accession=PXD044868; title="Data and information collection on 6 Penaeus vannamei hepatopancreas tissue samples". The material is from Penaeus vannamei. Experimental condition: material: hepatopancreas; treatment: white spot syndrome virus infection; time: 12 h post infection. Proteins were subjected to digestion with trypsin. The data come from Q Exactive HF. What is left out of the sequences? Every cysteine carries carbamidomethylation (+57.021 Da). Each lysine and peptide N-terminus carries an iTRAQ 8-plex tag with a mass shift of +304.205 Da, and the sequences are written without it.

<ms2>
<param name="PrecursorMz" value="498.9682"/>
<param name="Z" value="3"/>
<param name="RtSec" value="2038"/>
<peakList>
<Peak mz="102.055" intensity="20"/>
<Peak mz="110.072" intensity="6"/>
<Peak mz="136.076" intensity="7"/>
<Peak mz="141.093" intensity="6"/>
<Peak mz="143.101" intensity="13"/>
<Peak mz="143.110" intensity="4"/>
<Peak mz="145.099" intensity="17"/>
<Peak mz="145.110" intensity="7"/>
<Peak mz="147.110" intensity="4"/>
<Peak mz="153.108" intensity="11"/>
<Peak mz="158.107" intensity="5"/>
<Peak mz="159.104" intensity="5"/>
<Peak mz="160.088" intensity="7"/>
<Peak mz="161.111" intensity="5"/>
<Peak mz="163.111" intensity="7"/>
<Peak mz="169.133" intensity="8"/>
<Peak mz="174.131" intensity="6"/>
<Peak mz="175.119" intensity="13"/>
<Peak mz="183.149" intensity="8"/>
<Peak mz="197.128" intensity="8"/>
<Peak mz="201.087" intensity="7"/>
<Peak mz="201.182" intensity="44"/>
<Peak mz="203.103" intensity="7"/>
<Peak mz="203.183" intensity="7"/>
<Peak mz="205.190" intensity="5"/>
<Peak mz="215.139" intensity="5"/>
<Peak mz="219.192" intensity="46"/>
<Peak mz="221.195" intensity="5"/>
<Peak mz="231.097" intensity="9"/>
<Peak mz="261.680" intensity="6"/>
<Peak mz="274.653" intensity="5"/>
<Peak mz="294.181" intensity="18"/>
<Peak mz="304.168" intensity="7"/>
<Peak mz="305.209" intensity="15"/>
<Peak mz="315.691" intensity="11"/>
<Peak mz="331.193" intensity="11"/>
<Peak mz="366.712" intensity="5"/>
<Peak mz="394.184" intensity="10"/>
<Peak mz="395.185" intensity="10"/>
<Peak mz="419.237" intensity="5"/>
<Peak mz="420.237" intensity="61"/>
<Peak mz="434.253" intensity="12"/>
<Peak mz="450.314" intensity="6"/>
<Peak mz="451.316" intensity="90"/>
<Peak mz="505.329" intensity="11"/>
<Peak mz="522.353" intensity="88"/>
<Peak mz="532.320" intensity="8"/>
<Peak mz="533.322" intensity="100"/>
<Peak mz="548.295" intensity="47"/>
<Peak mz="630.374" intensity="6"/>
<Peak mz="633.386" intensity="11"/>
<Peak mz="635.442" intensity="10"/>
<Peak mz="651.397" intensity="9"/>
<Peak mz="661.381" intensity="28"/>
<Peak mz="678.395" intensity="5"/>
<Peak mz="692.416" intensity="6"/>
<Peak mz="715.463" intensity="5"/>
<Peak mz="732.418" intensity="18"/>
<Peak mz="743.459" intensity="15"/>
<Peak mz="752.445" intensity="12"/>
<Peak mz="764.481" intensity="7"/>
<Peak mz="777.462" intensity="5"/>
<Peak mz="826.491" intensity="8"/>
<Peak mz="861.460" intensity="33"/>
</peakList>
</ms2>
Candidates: {"DLPLTEAK": "very strong, 99%"}
Modified residues: only the fixed ones
Formula: C53[13C]14H115N15[15N]2O20
Monoisotopic mass: 1493.8915 Da
Error: -5.8 ppm
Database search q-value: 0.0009
Species: Penaeus vannamei
Fragment annotation:
immonium E 102.055
internal-LT-H2O 197.128
internal-EA 201.087
internal-TE-CO 203.103
internal-LT 215.139
internal-TE 231.097
y2++ 261.680
cleaved tag 305.209
b1 420.237
y1 451.316
a2 505.329
y2 522.353
b2 533.322
b3 630.374
y3-H2O 633.386
y3 651.397
a4 715.463
b4 743.459
y4 752.445
b5-H2O 826.491